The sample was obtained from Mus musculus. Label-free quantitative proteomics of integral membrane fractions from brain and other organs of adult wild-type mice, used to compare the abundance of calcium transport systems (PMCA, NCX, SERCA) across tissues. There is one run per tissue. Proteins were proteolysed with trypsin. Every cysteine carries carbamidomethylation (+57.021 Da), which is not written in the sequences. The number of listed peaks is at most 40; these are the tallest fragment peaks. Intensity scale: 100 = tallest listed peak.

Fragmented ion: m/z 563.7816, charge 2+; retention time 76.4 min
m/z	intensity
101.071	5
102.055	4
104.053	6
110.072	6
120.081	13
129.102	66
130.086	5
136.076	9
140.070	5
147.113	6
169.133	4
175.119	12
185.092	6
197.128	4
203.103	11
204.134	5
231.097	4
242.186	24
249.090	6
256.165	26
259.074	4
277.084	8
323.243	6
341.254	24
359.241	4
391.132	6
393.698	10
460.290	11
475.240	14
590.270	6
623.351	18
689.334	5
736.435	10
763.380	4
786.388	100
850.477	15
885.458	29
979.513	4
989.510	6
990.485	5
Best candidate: M[+15.9949]ENLYTALR
Est. probability: 0.99
Modifications: oxidation on M1; Chemical formula: C48H79N13O16S; Theoretical neutral mass: 1125.5488 Da; Error: -0.2 ppm; Share of listed intensity explained: 23%; Backbone bonds with an ion: 7 of 8; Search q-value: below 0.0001; Order taken from the database: A7-L8
Ions assigned: 102.055 [imm(E)], 104.053 [imm(M)], 136.076 [imm(Y)], 175.119 [y1], 249.090 [a2], 259.074 [b2-H2O], 277.084 [b2], 359.241 [y3], 391.132 [b3], 460.290 [y4], 623.351 [y5], 736.435 [y6], 850.477 [y7], 979.513 [y8]
Likely co-fragmented peptide: IKVPVDWNR/2 at m/z 563.82, with 242.186 [b2], 341.254 [b3], 475.240 [y3], 590.270 [y4], 689.334 [y5], 786.388 [y6], 885.458 [y7]